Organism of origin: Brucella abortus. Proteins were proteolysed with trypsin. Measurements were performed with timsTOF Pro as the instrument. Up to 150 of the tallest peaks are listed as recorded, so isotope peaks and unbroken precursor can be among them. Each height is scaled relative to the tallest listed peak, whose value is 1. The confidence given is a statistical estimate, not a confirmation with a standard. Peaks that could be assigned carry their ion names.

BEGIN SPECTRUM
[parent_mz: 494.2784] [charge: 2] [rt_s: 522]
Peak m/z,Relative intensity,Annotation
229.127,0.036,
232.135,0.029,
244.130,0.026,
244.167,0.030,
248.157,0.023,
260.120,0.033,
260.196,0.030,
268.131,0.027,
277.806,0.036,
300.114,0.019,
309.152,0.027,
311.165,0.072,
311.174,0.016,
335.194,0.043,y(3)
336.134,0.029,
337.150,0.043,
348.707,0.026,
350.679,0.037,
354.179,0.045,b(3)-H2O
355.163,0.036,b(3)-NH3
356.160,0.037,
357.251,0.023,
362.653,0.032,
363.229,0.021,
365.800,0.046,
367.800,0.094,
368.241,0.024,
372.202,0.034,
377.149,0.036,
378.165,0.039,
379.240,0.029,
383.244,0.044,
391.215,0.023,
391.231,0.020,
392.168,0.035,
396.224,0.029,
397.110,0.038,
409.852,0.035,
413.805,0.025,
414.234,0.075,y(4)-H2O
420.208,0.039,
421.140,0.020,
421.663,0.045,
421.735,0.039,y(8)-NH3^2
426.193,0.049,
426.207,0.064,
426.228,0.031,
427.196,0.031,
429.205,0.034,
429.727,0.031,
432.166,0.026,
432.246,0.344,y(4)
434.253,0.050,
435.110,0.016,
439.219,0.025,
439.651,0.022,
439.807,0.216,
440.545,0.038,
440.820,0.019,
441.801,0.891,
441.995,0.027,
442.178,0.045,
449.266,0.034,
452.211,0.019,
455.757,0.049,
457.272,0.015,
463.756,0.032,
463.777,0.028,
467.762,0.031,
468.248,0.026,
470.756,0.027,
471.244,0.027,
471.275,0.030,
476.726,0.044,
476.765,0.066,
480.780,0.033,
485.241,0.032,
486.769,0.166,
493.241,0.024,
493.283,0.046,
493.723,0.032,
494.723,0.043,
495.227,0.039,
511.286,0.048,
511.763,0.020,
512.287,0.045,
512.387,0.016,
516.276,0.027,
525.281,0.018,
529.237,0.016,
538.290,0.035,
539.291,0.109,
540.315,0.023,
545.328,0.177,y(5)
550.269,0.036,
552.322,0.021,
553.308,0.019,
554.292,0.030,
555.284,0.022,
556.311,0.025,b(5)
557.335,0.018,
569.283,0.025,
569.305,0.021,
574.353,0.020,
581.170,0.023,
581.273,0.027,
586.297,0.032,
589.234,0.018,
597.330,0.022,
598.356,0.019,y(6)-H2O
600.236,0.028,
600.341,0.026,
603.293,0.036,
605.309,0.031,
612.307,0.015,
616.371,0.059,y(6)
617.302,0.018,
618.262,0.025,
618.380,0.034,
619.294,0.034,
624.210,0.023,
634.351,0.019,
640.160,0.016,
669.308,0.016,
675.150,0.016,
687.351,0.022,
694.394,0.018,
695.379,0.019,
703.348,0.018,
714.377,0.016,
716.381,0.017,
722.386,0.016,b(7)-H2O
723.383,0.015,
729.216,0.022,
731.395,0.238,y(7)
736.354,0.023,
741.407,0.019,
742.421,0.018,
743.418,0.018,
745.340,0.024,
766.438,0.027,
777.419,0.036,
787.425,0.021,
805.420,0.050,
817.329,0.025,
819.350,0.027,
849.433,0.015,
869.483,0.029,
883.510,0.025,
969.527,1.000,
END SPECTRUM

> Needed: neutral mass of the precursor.
Multiplying (m/z − 1.00728) by 2 gives a neutral mass of 986.542 Da.

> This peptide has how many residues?
9 residues long.

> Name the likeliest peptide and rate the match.
1. QKDAIPSTK (0.99)

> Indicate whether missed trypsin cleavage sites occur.
The missed-cleavage count is 1, with no cut after K2.

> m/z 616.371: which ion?
The ion observed at m/z 616.371 is y(6). It represents the last 6 residues (AIPSTK), charge 1+.

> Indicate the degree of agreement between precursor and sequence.
+2.6 ppm, based on a calculated m/z of 494.2771.